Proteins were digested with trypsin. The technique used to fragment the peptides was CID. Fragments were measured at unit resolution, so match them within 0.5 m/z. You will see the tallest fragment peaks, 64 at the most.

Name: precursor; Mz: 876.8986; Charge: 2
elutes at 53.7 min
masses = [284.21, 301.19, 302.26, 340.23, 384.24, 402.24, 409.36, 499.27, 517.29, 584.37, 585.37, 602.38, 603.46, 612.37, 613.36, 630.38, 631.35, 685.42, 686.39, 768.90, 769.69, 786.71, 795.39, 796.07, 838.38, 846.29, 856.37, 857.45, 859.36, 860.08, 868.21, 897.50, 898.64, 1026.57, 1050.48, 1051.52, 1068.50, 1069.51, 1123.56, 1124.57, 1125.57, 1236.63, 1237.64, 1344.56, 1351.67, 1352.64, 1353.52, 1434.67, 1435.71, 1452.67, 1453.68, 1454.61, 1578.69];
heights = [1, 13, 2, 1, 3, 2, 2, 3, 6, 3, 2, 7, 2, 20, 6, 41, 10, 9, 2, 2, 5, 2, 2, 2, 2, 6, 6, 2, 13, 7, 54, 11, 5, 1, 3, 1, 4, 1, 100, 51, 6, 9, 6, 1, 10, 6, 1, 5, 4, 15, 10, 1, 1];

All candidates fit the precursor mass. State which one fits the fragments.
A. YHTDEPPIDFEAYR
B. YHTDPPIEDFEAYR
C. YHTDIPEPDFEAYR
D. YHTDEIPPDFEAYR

Selected: C, YHTDIPEPDFEAYR. Matched ions (b and y): 12 for A, 12 for B, 17 for C and 14 for D.

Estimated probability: 0.99
Assigned peaks: 301.19 is b(2), 384.24 is b(3)-H2O, 402.24 is b(3), 409.36 is y(3), 499.27 is b(4)-H2O, 517.29 is b(4), 602.38 is a(5), 612.37 is b(5)-H2O, 630.38 is b(5), 631.35 is b(5) isotope, 685.42 is y(5), 686.39 is y(5) isotope, 795.39 is y(13)++, 838.38 is b(7)-H2O, 856.37 is b(7), 857.45 is b(7) isotope, 868.21 is precursor-H2O++, 897.50 is y(7), 898.64 is y(7) isotope, 1050.48 is b(9)-H2O, 1068.50 is b(9), 1069.51 is b(9) isotope, 1123.56 is y(9), 1124.57 is y(9) isotope, 1236.63 is y(10), 1237.64 is y(10) isotope, 1344.56 is b(11), 1351.67 is y(11), 1352.64 is y(11) isotope, 1434.67 is y(12)-H2O, 1452.67 is y(12), 1453.68 is y(12) isotope, 1578.69 is b(13)